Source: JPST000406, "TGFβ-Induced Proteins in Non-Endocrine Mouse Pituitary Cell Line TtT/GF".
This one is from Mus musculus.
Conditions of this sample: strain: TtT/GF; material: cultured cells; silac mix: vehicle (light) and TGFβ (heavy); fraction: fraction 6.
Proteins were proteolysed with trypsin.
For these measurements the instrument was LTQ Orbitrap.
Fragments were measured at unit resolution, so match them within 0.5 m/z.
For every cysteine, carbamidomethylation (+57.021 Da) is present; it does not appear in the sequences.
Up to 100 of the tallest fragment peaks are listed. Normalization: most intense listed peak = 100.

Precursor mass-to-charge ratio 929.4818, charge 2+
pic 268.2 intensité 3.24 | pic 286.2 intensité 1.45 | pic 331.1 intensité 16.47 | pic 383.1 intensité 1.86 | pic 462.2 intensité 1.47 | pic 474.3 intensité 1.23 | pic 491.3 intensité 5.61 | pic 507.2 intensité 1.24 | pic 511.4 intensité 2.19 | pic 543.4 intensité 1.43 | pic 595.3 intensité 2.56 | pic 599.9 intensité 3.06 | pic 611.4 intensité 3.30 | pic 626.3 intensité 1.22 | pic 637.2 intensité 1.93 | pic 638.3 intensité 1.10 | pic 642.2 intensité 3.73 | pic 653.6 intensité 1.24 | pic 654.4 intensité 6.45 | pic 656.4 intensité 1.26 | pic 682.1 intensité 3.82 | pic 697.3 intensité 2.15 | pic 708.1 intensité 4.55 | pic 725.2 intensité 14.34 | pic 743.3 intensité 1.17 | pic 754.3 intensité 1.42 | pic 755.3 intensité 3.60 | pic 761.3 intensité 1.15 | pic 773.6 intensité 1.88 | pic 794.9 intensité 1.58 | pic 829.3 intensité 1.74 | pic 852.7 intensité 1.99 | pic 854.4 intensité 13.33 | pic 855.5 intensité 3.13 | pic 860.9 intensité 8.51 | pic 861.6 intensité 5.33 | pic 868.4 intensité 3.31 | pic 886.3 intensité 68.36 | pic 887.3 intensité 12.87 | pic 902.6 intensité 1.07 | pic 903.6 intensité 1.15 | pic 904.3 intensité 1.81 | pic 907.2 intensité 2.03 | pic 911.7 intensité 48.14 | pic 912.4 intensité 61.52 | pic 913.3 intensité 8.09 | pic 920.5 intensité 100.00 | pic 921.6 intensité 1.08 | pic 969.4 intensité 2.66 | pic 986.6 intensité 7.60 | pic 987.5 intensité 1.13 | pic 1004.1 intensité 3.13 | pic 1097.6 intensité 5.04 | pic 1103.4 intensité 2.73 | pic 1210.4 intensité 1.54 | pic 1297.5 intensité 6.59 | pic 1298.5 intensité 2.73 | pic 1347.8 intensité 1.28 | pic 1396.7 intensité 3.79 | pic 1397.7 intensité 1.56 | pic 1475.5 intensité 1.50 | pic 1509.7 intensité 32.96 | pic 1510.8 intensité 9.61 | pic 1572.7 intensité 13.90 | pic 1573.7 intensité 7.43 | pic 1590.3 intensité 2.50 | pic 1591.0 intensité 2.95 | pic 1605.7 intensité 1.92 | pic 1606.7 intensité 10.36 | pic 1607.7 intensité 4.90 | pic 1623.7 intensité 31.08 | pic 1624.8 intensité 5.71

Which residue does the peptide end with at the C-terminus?
R, that is, arginine.

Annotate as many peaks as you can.
y2 268.2; y3 383.1; y4 511.4; y5 642.2; y6 755.3; y7 854.4; y8 969.4; y9 1097.6; y11 1297.5; y12 1396.7; y13 1509.7; y14 1623.7; y15(2+) 860.9; y14-NH3 1606.7; b3-H2O 331.1; b14-H2O 1572.7; prec-H2O(2+) 920.5; y7+i 855.5; y11+i 1298.5; y12+i 1397.7; y13+i 1510.8; y14-NH3+i 1607.7; y14+i 1624.8

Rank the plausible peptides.
1. HPNIVSLQDVLMQDSR[+6.0201] - 99%

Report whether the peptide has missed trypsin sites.
Zero missed sites.

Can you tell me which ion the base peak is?
The ion at m/z 920.5 is prec-H2O(2+), corresponding to the whole peptide after loss of water.